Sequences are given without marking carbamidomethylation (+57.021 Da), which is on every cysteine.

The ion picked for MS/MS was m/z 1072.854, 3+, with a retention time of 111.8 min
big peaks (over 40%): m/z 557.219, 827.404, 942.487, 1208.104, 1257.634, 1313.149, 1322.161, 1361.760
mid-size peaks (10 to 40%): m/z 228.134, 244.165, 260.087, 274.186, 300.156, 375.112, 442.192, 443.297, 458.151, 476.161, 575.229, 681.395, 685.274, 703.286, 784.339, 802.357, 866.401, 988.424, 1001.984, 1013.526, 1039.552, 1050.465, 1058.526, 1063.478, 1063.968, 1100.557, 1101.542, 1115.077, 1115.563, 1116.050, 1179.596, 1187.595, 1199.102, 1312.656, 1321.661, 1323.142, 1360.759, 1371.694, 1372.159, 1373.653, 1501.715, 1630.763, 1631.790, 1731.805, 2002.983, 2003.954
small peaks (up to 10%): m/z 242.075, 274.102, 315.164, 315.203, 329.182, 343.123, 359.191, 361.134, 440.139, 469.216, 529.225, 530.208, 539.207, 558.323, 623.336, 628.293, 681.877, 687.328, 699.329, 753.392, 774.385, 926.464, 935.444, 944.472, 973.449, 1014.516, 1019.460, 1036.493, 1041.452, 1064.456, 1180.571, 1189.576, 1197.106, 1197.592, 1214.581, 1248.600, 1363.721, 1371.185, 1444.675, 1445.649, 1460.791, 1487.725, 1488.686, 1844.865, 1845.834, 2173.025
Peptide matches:
1. DSGDTVQVGEIIGTITEGAGESSAPASEDKAPK	firm, 99%
Calculated monoisotopic mass: 3215.5317 Da
Share of listed intensity explained: 67%
Bond coverage: 25 of 32
Protein's organism: Bacillus atrophaeus
Neutral mass: 3215.540 Da
Ion assignments: 228.134 -> VQ internal, 242.075 -> b3-H2O, 244.165 -> y2, 260.087 -> b3, 274.102 -> GDT internal, 300.156 -> GEI internal, 315.164 -> DKA internal, 315.203 -> y3, 329.182 -> TVQ internal, 361.134 -> SGDT internal, 375.112 -> b4, 443.297 -> y4, 458.151 -> b5-H2O, 476.161 -> b5, 557.219 -> b6-H2O, 558.323 -> y5, 575.229 -> b6, 628.293 -> PASEDK internal, 685.274 -> b7-H2O, 687.328 -> y14 2+, 703.286 -> b7, 774.385 -> y7, 784.339 -> b8-H2O, 802.357 -> b8, 866.401 -> y18 2+, 942.487 -> y9, 988.424 -> b10, 1001.984 -> y21 2+, 1013.526 -> y10, 1058.526 -> y22 2+, 1100.557 -> y11, 1115.077 -> y23 2+, 1179.596 -> y24 2+, 1187.595 -> y12, 1199.102 -> y25-H2O 2+, 1208.104 -> y25 2+, 1214.581 -> b12, 1257.634 -> y26 2+, 1312.656 -> y27-H2O 2+, 1313.149 -> y27-NH3 2+, 1321.661 -> y27 2+, 1322.161 -> y27 2+ isotope, 1371.185 -> y28 2+, 1371.694 -> y28 2+ isotope, 1373.653 -> y14, 1444.675 -> y15, 1501.715 -> y16, 1630.763 -> y17, 1731.805 -> y18, 1844.865 -> y19, 2002.983 -> y21

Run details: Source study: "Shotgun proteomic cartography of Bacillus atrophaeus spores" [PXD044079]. Material from Bacillus atrophaeus ATCC 9372 was analysed. Recorded for this sample: strain: ATCC 9372; material: spores; extract: SDS-PAGE single band, trypsin digest. The peptides result from digestion with trypsin. The instrument was Q Exactive HF.